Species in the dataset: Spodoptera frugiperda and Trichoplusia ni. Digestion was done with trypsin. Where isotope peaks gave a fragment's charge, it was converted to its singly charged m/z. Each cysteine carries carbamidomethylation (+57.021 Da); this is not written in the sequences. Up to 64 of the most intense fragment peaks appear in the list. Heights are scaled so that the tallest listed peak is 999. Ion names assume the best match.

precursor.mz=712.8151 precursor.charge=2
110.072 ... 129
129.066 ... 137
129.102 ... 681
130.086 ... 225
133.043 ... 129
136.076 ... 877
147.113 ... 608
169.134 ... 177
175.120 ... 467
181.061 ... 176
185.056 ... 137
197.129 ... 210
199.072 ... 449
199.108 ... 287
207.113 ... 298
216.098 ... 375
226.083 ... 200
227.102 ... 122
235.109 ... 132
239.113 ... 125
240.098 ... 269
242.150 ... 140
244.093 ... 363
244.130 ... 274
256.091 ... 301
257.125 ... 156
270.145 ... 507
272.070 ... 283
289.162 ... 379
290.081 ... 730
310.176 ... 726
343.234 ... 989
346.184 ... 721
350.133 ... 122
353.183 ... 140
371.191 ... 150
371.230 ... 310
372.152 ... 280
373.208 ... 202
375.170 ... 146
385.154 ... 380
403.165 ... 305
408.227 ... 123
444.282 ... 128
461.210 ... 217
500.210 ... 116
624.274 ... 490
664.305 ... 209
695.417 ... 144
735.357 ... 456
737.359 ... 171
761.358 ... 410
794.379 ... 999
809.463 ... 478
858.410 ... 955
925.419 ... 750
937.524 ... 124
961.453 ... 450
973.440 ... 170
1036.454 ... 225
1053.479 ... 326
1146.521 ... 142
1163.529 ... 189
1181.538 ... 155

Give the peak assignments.
175.120 = y1, 346.184 = y3, 461.210 = y4, 624.274 = y5, 737.359 = y6, 794.379 = y7, 925.419 = y8, 1053.479 = y9, 1181.538 = y10, 244.093 = b2, 372.152 = b3, 500.210 = b4, 1036.454 = y9-NH3, 1163.529 = y10-H2O, 226.083 = b2-H2O, 216.098 = a2, 136.076 = imm. Y

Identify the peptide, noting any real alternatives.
{"NEQQMGLYDNGR": "99%"}

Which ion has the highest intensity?
m/z 794.379 = y7; the last 7 residues (GLYDNGR), charge 1+.

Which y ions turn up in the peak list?
y1, y3, y4, y5, y6, y7, y8, y9 and y10.